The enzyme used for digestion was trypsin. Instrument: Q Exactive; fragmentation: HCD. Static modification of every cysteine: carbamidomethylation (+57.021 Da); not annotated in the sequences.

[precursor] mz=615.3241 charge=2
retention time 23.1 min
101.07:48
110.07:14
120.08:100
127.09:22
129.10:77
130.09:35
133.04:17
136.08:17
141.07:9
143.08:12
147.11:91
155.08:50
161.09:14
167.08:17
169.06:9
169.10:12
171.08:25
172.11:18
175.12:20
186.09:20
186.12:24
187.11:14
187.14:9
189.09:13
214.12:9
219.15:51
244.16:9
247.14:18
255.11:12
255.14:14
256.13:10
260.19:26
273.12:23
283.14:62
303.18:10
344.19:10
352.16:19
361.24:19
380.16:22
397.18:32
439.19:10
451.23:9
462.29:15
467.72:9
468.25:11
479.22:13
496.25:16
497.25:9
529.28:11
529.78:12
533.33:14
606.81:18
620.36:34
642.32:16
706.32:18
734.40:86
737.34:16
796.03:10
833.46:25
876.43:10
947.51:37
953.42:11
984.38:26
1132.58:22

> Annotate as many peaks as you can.
147.11 -> y1 | 260.19 -> y2 | 361.24 -> y3 | 462.29 -> y4 | 533.33 -> y5 | 620.36 -> y6 | 734.40 -> y7 | 833.46 -> y8 | 947.51 -> y9 | 1132.58 -> y11 | 155.08 -> b2 | 283.14 -> b3 | 397.18 -> b4 | 496.25 -> b5 | 129.10 -> y1-H2O | 130.09 -> y1-NH3 | 529.28 -> y10-H2O(2+) | 529.78 -> y10-NH3(2+) | 380.16 -> b4-NH3 | 479.22 -> b5-NH3 | 953.42 -> b10-NH3 | 127.09 -> a2 | 255.14 -> a3 | 468.25 -> a5 | 606.81 -> p-NH3(2+) | 186.09 -> GQ internal | 186.12 -> NV-CO internal | 214.12 -> NV internal | 255.11 -> NSA-H2O internal | 273.12 -> NSA internal | 101.07 -> imm. Q

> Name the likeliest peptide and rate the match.
PGQNVNSATTLK
ID confidence: 0.99
Other candidates: nothing close

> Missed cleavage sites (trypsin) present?
Missed sites: 0.

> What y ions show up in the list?
y1, y2, y3, y4, y5, y6, y7, y8, y9 and y11.

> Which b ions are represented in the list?
b2, b3, b4 and b5.